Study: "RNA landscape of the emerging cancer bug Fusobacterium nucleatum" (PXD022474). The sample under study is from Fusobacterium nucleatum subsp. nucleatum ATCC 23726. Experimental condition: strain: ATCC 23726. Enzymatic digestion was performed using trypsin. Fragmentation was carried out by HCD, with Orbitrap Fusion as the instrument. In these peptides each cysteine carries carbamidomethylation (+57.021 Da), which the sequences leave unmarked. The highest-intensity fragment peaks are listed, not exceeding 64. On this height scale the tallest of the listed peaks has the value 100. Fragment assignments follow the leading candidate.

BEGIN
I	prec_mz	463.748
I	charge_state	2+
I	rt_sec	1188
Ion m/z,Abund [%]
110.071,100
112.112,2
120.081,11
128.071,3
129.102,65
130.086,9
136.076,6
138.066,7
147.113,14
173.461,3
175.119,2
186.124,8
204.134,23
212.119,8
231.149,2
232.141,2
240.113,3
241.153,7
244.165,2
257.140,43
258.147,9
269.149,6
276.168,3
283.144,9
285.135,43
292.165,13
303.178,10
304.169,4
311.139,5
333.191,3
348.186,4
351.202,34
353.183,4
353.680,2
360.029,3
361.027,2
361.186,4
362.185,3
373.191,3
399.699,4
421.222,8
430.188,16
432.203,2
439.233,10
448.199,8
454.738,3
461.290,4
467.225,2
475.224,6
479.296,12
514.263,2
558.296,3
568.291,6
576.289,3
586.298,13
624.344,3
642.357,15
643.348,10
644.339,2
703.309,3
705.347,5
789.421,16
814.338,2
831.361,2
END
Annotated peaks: y1 +K at 147.113; y2 +G at 204.134; y3 +F at 351.202; y4 +K at 479.296; y5 +Y at 642.357; y6 +F at 789.421; b2 +HF at 285.135; b3 +Y at 448.199; b4 +K at 576.289; b5^2 +F at 362.185; y1-H2O at 129.102; y1-NH3 at 130.086; y2-H2O at 186.124; y3-H2O at 333.191; y4-H2O at 461.290; b3-H2O at 430.188; b5-H2O at 705.347; b5-H2O^2 at 353.183; a2 at 257.140; precursor-H2O^2 at 454.738; internal-KF at 276.168; internal-FY-CO at 283.144; internal-YK at 292.165; internal-FY at 311.139; internal-FYK at 439.233; internal-FYKF at 586.298; H immonium at 110.071; F immonium at 120.081; Y immonium at 136.076
ID: HFYKFGK
Chance of being right: 0.99
Formula: C47H63N11O9 | Bonds covered: 6 of 6 | Protein's organism: Fusobacterium nucleatum | Residues whose order the peaks leave open: none